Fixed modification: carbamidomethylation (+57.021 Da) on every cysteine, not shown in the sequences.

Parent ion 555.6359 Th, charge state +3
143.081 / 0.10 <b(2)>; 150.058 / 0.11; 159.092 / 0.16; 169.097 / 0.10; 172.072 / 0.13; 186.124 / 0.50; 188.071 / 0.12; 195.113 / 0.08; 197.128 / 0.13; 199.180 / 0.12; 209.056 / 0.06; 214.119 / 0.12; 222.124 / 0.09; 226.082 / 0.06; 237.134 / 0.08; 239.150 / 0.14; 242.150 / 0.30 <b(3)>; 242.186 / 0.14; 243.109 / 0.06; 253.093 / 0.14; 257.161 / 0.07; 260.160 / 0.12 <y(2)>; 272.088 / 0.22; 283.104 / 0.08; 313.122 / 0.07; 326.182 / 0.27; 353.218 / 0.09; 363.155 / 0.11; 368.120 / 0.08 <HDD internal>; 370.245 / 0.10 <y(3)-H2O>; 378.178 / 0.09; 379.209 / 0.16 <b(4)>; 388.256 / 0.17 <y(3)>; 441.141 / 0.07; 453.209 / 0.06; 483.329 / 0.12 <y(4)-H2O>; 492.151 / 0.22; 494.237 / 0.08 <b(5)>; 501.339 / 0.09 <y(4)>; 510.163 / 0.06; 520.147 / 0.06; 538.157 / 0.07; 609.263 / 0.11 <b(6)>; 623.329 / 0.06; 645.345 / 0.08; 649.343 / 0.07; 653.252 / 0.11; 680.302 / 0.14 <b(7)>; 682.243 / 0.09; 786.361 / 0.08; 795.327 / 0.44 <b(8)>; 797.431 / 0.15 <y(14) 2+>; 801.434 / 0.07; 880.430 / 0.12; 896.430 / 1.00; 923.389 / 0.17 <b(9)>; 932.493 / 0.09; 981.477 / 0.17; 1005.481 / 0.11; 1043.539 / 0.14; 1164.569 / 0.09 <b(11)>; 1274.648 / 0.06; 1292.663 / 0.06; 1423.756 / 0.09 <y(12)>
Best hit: AAVHDDADQKIIKQL (very strong, 99%)
Modified residues: none | Intensity explained: 29% | Backbone bonds with an ion: 12 of 14 | Observed mass: 1663.886 Da | Order not fixed by the main ion series: K10-I11, Q14-L15

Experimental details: The sample comes from Caenorhabditis elegans. Proteins were cut into peptides with chymotrypsin.